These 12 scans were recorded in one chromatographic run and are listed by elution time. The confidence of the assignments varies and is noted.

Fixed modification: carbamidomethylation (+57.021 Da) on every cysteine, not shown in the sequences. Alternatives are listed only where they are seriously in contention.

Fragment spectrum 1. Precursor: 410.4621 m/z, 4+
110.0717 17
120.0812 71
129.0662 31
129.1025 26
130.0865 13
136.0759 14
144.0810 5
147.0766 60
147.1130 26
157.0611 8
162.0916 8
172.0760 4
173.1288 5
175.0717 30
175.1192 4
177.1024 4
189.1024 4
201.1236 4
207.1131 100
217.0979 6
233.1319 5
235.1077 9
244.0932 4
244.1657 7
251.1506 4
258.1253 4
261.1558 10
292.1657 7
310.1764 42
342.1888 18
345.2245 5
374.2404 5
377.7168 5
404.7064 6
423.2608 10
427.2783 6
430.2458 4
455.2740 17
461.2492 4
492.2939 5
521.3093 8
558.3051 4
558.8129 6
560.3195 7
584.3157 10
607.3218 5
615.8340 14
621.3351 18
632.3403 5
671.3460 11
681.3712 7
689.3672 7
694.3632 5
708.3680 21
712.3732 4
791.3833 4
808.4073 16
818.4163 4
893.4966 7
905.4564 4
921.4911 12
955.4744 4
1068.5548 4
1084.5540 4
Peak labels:
| m/z | ion |
|---|---|
| 147.1130 | y1 +K |
| 310.1764 | y2 +Y |
| 423.2608 | y3 +L |
| 560.3195 | y4 +H |
| 689.3672 | y5 +E |
| 558.8129 | y9^2 |
| 615.8340 | y10^2 +N |
| 175.0717 | b2 +SS |
| 129.1025 | y1-H2O |
| 130.0865 | y1-NH3 |
| 292.1657 | y2-H2O |
| 671.3460 | y5-H2O |
| 607.3218 | y10-NH3^2 |
| 157.0611 | b2-H2O |
| 244.0932 | b3-H2O |
| 147.0766 | a2 |
| 207.1131 | internal SF-CO |
| 217.0979 | internal SF-H2O |
| 235.1077 | internal SF |
| 251.1506 | internal HL |
| 110.0717 | imm(H) |
| 120.0812 | imm(F) |
| 136.0759 | imm(Y) |
Potential peptides:
  SSSFNTGRIEHLYK (confidence 99%)

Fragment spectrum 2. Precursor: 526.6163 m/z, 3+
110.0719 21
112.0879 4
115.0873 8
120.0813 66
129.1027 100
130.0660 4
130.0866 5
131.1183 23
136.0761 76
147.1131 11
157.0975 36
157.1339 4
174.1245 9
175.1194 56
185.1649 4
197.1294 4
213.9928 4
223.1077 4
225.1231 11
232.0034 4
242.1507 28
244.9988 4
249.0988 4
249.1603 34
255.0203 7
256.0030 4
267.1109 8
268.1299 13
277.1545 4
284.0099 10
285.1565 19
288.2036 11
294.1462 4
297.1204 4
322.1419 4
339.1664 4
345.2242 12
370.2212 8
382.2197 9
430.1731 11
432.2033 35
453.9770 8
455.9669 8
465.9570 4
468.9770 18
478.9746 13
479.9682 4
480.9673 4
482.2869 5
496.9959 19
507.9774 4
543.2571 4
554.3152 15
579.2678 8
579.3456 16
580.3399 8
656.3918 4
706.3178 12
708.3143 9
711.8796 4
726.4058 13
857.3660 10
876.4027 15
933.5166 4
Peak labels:
| m/z | ion |
|---|---|
| 175.1194 | y1 +R |
| 288.2036 | y2 +I |
| 345.2242 | y3 +G |
| 482.2869 | y4 +H |
| 726.4058 | y6 +FP |
| 554.3152 | y9^2 +PQR |
| 157.0975 | b1 +(+43.01)-L |
| 285.1565 | b2 +Q |
| 268.1299 | b2-NH3 |
| 339.1664 | b3-NH3 |
| 129.1027 | a1 |
| 382.2197 | internal PQR |
| 110.0719 | imm(H) |
| 112.0879 | imm(R-NH3) |
| 120.0813 | imm(F) |
Potential peptides:
  (+43.01)-LQADPQRFPHGIR (confidence 99%)

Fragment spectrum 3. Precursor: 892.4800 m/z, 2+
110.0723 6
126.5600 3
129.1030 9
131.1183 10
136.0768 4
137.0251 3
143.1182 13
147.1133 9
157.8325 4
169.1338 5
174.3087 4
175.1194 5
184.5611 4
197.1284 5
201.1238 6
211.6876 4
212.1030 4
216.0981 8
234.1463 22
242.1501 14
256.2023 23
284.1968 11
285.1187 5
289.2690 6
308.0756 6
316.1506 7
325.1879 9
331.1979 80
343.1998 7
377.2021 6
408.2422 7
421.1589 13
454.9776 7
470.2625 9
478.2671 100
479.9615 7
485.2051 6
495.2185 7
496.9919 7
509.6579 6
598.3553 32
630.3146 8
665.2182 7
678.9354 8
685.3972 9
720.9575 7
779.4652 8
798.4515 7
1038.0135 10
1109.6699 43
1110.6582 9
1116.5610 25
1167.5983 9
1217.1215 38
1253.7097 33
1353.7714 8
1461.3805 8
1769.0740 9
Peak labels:
| m/z | ion |
|---|---|
| 147.1133 | y1 +K |
| 234.1463 | y2 +S |
| 331.1979 | y3 +P |
| 598.3553 | y6 +PAV |
| 685.3972 | y7 +S |
| 1109.6699 | y11 |
| 1253.7097 | y13 +GS |
| 216.0981 | b3 +GGT |
| 129.1030 | y1-H2O |
| 285.1187 | b4-H2O |
| 316.1506 | internal SQ(+0.98)V |
Potential peptides:
  GGTSQ(+0.98)VGSPTLLSPAVPSK (confidence 60%)
  GGTSQVGSPTLLSPAVPSK with an M+1 precursor (confidence 30%)
Deamidation and a 13C precursor both add about 1 Da.

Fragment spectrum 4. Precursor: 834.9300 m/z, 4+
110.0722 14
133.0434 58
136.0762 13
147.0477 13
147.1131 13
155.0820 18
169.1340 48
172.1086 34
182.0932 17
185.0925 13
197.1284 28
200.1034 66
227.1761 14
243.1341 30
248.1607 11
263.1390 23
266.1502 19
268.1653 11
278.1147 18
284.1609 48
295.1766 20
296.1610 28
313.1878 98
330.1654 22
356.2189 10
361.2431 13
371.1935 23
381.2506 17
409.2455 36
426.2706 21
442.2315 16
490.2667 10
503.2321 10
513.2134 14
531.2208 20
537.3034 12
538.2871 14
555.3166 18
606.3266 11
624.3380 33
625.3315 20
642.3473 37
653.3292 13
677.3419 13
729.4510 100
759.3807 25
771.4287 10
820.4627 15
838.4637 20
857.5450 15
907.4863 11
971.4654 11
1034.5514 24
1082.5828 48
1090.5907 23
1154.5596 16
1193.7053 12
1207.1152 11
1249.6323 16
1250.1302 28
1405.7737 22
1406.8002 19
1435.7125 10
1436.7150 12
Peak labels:
| m/z | ion |
|---|---|
| 147.1131 | y1 +K |
| 248.1607 | y2 +T |
| 361.2431 | y3 +L |
| 729.4510 | y7 |
| 857.5450 | y8 +K |
| 1193.7053 | y11 +AQH |
| 1405.7737 | y13 +PD |
| 1034.5514 | y19^2 |
| 1250.1302 | y23^2 |
| 200.1034 | b2 +QA |
| 313.1878 | b3 +I |
| 426.2706 | b4 +L |
| 555.3166 | b5 +E |
| 642.3473 | b6 +S |
| 838.4637 | b8 +PV |
| 356.2189 | y7-H2O^2 |
| 182.0932 | b2-H2O |
| 295.1766 | b3-H2O |
| 296.1610 | b3-NH3 |
| 409.2455 | b4-NH3 |
| 537.3034 | b5-H2O |
| 538.2871 | b5-NH3 |
| 624.3380 | b6-H2O |
| 820.4627 | b8-H2O |
| 907.4863 | b9-H2O |
| 1154.5596 | b11-H2O |
| 172.1086 | a2 |
| 155.0820 | internal PG |
| 169.1340 | internal PV-CO |
| 185.0925 | internal SP |
| 197.1284 | internal PV |
| 227.1761 | internal IL |
| 243.1341 | internal LE |
| 266.1502 | internal SPV-H2O |
| 284.1609 | internal SPV |
| 330.1654 | internal LES |
| 371.1935 | internal SPVS |
| 531.2208 | internal PVSSC |
| 677.3419 | internal PDAQHK |
| 110.0722 | imm(H) |
| 133.0434 | imm(C(cam)) |
Potential peptides:
  QAILESPVSSCPPELAN(+0.98)HPDAQHKPGTILTK (confidence 65%)
  QAILESPVSSCPPELANHPDAQHKPGTILTK with an M+1 precursor (confidence 20%)
Deamidation and a 13C precursor both add about 1 Da.

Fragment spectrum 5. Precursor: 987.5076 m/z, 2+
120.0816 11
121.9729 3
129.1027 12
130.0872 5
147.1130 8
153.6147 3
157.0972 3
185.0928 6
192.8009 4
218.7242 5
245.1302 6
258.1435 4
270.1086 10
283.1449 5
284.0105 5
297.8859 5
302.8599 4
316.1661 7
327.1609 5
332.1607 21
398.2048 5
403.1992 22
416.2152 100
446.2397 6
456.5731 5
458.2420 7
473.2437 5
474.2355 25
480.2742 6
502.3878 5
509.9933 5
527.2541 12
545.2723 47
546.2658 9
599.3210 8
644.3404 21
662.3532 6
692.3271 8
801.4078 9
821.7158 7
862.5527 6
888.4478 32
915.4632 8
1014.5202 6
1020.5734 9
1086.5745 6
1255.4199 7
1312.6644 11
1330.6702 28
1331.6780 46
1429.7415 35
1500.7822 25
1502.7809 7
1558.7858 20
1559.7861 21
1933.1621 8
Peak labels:
| m/z | ion |
|---|---|
| 147.1130 | y1 +K |
| 416.2152 | y4 +PGD |
| 692.3271 | y6 +FE |
| 888.4478 | y8 +PV |
| 1330.6702 | y12 |
| 1500.7822 | y14 +AV |
| 185.0928 | b2 +SP |
| 332.1607 | b3 +F |
| 403.1992 | b4 +A |
| 474.2355 | b5 +A |
| 545.2723 | b6 +A |
| 644.3404 | b7 +V |
| 1429.7415 | b14 |
| 1558.7858 | b15 +E |
| 129.1027 | y1-H2O |
| 130.0872 | y1-NH3 |
| 398.2048 | y4-H2O |
| 1312.6644 | y12-H2O |
| 157.0972 | a2 |
| 446.2397 | a5 |
| 245.1302 | internal PF |
| 258.1435 | internal EK |
| 270.1086 | internal PGD |
| 316.1661 | internal PFA |
| 458.2420 | internal PFAAA |
| 473.2437 | internal PVFE |
| 120.0816 | imm(F) |
| 1331.6780 | y12+i |
| 1559.7861 | b15+i |
Potential peptides:
  SPFAAAVGQEKPVFEPGDK (confidence 99%)

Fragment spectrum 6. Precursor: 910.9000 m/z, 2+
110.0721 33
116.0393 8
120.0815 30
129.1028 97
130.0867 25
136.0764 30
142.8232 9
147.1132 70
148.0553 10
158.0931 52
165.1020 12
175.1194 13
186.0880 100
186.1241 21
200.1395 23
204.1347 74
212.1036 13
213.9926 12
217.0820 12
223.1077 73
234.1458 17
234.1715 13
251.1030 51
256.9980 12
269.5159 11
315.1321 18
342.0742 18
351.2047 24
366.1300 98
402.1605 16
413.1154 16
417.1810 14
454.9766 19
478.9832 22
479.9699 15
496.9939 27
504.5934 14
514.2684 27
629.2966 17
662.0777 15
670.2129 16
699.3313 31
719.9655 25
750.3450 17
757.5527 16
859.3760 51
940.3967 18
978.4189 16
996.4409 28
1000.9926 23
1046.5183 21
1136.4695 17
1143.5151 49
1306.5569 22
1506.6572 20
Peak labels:
| m/z | ion |
|---|---|
| 147.1132 | y1 +K |
| 204.1347 | y2 +G |
| 351.2047 | y3 +F |
| 514.2684 | y4 +Y |
| 629.2966 | y5 +D |
| 859.3760 | y7 +TE |
| 996.4409 | y8 +H |
| 1143.5151 | y9 +F |
| 186.0880 | b2 +NA |
| 315.1321 | b3 +E |
| 402.1605 | b4 +S |
| 129.1028 | y1-H2O |
| 130.0867 | y1-NH3 |
| 186.1241 | y2-H2O |
| 158.0931 | a2 |
| 217.0820 | internal ES |
| 110.0721 | imm(H) |
| 120.0815 | imm(F) |
| 136.0764 | imm(Y) |
Potential peptides:
  NAESFQFHTEDYFGK with an M+1 precursor (confidence 80%)
  NAESFQ(+0.98)FHTEDYFGK (confidence 5%)
Deamidation and a 13C precursor both add about 1 Da.

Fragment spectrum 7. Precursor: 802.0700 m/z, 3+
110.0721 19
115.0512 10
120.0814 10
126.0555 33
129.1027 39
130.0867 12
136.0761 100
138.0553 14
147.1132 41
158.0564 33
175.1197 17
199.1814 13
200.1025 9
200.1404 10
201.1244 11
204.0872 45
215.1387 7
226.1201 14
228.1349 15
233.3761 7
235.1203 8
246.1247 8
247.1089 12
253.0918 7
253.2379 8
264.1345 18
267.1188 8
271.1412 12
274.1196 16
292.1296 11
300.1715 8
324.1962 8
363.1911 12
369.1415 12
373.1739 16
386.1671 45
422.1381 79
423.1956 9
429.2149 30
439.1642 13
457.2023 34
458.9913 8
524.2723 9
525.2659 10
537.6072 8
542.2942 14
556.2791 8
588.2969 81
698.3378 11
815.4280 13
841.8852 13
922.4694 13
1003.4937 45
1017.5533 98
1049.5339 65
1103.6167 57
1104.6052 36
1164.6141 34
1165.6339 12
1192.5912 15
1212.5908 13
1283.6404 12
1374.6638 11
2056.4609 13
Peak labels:
| m/z | ion |
|---|---|
| 147.1132 | y1 +K |
| 363.1911 | y3 +SE |
| 246.1247 | y4^2 +Q |
| 588.2969 | y5 +P |
| 815.4280 | y7 +NI |
| 1049.5339 | y9 +PH |
| 525.2659 | y9^2 |
| 1212.5908 | y10 +Y |
| 1283.6404 | y11 +A |
| 158.0564 | b1 +(+43.01)-N |
| 271.1412 | b2 +L |
| 386.1671 | b3 +D |
| 457.2023 | b4 +A |
| 556.2791 | b5 +V |
| 1192.5912 | b11 |
| 129.1027 | y1-H2O |
| 130.0867 | y1-NH3 |
| 369.1415 | b3-NH3 |
| 423.1956 | internal DAVH |
| 110.0721 | imm(H) |
| 136.0761 | imm(Y) |
Potential peptides:
  (+43.01)-NLDAVHDITVAYPHNIPQSEK (confidence 99%)

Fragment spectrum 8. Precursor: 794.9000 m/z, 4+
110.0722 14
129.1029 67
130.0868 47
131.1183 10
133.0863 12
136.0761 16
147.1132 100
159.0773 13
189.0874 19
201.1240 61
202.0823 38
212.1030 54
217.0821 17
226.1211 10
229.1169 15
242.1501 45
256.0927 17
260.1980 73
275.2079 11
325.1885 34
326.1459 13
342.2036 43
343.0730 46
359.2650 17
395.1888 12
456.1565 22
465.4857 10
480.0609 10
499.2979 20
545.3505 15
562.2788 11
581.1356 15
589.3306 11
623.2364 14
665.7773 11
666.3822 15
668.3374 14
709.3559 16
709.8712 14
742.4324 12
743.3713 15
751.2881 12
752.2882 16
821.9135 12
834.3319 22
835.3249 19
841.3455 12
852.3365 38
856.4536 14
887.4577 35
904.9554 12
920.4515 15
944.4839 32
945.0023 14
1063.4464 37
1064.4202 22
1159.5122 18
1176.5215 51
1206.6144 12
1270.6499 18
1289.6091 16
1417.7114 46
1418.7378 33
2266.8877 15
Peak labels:
| m/z | ion |
|---|---|
| 147.1132 | y1 +K |
| 275.2079 | y2 +K |
| 499.2979 | y4 +SH |
| 743.3713 | y6 +ED |
| 856.4536 | y7 +I |
| 1206.6144 | y10 +NHV |
| 1417.7114 | y13 +PGG |
| 709.3559 | y13^2 |
| 887.4577 | y16^2 +DIQ |
| 217.0821 | b2 +DT |
| 623.2364 | b6 |
| 751.2881 | b7 +Q |
| 852.3365 | b8 +T |
| 1063.4464 | b10 +PN |
| 1176.5215 | b11 +I |
| 1289.6091 | b12 +I |
| 129.1029 | y1-H2O |
| 130.0868 | y1-NH3 |
| 256.0927 | b3-H2O |
| 834.3319 | b8-H2O |
| 835.3249 | b8-NH3 |
| 1159.5122 | b11-NH3 |
| 189.0874 | a2 |
| 159.0773 | internal TG |
| 201.1240 | internal LD-CO |
| 212.1030 | internal PN |
| 226.1211 | internal QP |
| 229.1169 | internal LD |
| 242.1501 | internal IQ |
| 325.1885 | internal PNI |
| 326.1459 | internal PGGN |
| 342.2036 | internal ILD |
| 666.3822 | internal PNIILD |
| 110.0722 | imm(H) |
| 136.0761 | imm(Y) |
| 752.2882 | b7+i |
Potential peptides:
  DTGEGYQTPNIILDIQPGGNHVIEDSHKK with an M+1 precursor (confidence 90%)

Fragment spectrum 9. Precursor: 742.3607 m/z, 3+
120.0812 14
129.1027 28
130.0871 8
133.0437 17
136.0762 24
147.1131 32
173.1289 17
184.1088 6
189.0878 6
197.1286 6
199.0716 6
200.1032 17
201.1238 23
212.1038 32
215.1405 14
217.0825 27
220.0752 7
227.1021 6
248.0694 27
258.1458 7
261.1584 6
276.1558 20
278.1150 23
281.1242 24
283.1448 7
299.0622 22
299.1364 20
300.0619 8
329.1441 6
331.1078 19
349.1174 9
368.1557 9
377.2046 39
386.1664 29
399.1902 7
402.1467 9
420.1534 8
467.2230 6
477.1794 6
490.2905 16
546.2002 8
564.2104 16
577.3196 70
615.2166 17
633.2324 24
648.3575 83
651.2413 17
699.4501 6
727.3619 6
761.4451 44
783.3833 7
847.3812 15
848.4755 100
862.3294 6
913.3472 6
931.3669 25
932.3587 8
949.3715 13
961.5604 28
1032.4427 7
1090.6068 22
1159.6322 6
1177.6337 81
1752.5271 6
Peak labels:
| m/z | ion |
|---|---|
| 147.1131 | y1 +K |
| 276.1558 | y2 +E |
| 377.2046 | y3 +T |
| 490.2905 | y4 +L |
| 577.3196 | y5 +S |
| 648.3575 | y6 +A |
| 761.4451 | y7 +L |
| 848.4755 | y8 +S |
| 961.5604 | y9 +L |
| 1090.6068 | y10 +E |
| 1177.6337 | y11 +S |
| 248.0694 | b2 +CS |
| 349.1174 | b3 +T |
| 420.1534 | b4 +A |
| 477.1794 | b5 +G |
| 564.2104 | b6 +S |
| 651.2413 | b7 +S |
| 862.3294 | b9 +PN |
| 949.3715 | b10 +S |
| 129.1027 | y1-H2O |
| 130.0871 | y1-NH3 |
| 258.1458 | y2-H2O |
| 1159.6322 | y11-H2O |
| 331.1078 | b3-H2O |
| 402.1467 | b4-H2O |
| 546.2002 | b6-H2O |
| 633.2324 | b7-H2O |
| 931.3669 | b10-H2O |
| 133.0437 | a1 |
| 220.0752 | a2 |
| 173.1289 | internal LS-CO |
| 184.1088 | internal PN-CO |
| 189.0878 | internal ST |
| 197.1286 | internal LT-H2O |
| 199.0716 | internal SE-H2O |
| 201.1238 | internal LS |
| 212.1038 | internal PN |
| 215.1405 | internal LT |
| 217.0825 | internal SE |
| 281.1242 | internal SPN-H2O |
| 299.1364 | internal SPN |
| 329.1441 | internal GSSP |
| 386.1664 | internal SSPN |
Potential peptides:
  CSTAGSSPNSVSELSLASLTEK (confidence 99%)

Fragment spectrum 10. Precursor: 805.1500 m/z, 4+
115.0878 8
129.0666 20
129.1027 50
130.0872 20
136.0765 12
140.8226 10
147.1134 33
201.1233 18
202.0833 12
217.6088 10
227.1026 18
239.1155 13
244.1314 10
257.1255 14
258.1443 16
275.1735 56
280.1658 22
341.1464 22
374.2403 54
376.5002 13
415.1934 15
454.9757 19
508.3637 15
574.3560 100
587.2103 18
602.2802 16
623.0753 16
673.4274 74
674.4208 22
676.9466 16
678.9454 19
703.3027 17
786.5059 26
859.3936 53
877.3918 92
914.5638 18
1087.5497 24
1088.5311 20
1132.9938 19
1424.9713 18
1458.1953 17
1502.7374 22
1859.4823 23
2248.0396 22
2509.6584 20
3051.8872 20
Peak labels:
| m/z | ion |
|---|---|
| 147.1134 | y1 +K |
| 275.1735 | y2 +Q |
| 374.2403 | y3 +V |
| 574.3560 | y5 +SL |
| 673.4274 | y6 +V |
| 786.5059 | y7 +L |
| 914.5638 | y8 +Q |
| 244.1314 | b4^2 |
| 602.2802 | b5 +D |
| 877.3918 | b8 +TSS |
| 129.1027 | y1-H2O |
| 130.0872 | y1-NH3 |
| 258.1443 | y2-NH3 |
| 859.3936 | b8-H2O |
| 129.0666 | internal AG |
| 201.1233 | internal LS |
| 227.1026 | internal PE |
| 257.1255 | internal QQ |
| 341.1464 | internal PEN |
| 587.2103 | internal PENMD |
Potential peptides:
  KTQEDTSSPLSAAGQPENMDSQQLVSLVQK with an M+1 precursor (confidence 90%)

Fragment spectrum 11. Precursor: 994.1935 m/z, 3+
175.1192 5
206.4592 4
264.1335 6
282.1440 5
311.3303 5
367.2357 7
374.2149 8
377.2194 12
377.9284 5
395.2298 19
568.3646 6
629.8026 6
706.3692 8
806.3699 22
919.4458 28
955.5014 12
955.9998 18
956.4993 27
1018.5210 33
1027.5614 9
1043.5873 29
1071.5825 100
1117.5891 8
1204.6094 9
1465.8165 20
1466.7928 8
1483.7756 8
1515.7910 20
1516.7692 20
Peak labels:
| m/z | ion |
|---|---|
| 175.1192 | y1 +R |
| 374.2149 | y3 +AQ |
| 806.3699 | y7 |
| 919.4458 | y8 +I |
| 1018.5210 | y9 +V |
| 1117.5891 | y10 +V |
| 1204.6094 | y11 +S |
| 1515.7910 | y14 +PVD |
| 955.5014 | y18^2 |
| 568.3646 | b5 |
| 1071.5825 | b10 |
| 1465.8165 | b14 |
| 1043.5873 | a10 |
| 264.1335 | internal PPS-H2O |
| 282.1440 | internal PPS |
| 395.2298 | internal TVPP |
| 955.9998 | y18^2+i |
| 956.4993 | y18^2+2i |
Potential peptides:
  RLQAVSESTVPPSLPVDSVVITESDAQR (confidence 90%)

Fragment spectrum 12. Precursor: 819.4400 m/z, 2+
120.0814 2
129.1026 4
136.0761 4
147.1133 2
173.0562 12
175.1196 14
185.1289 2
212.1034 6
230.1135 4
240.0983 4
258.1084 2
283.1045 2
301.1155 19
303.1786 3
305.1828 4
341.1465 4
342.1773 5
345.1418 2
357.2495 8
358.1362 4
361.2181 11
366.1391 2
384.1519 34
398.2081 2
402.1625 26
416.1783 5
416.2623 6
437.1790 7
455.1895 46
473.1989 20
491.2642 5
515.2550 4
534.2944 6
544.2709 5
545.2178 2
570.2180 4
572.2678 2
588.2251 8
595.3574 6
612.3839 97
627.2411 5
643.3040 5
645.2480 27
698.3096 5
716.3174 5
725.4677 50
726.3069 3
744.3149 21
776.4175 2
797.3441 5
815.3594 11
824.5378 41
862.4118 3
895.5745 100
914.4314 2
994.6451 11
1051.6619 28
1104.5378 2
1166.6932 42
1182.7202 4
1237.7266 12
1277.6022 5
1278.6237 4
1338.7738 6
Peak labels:
| m/z | ion |
|---|---|
| 175.1196 | y1 +R |
| 303.1786 | y2 +Q |
| 416.2623 | y3 +L |
| 612.3839 | y5 +PV |
| 725.4677 | y6 +I |
| 824.5378 | y7 +V |
| 895.5745 | y8 +A |
| 994.6451 | y9 +V |
| 1051.6619 | y10 +G |
| 1166.6932 | y11 +D |
| 1237.7266 | y12 +A |
| 1338.7738 | y13 +T |
| 595.3574 | y5-NH3 |
| 173.0562 | internal DG |
| 212.1034 | internal QT-H2O |
| 230.1135 | internal QT |
| 345.1418 | internal TADG |
| 416.1783 | internal QTAD |
Potential peptides:
  (+42.01)-EQTADGVAVIPVLQR (confidence 90%)

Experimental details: Organism: Homo sapiens. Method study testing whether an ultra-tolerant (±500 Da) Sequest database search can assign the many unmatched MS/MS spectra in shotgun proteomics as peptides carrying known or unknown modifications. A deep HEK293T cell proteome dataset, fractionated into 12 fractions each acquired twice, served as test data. Sample details: strain: HEK293T; material: cells; method: Q Exactive, data-dependent MS/MS. Proteolysis was carried out with trypsin. The data were collected using HCD fragmentation.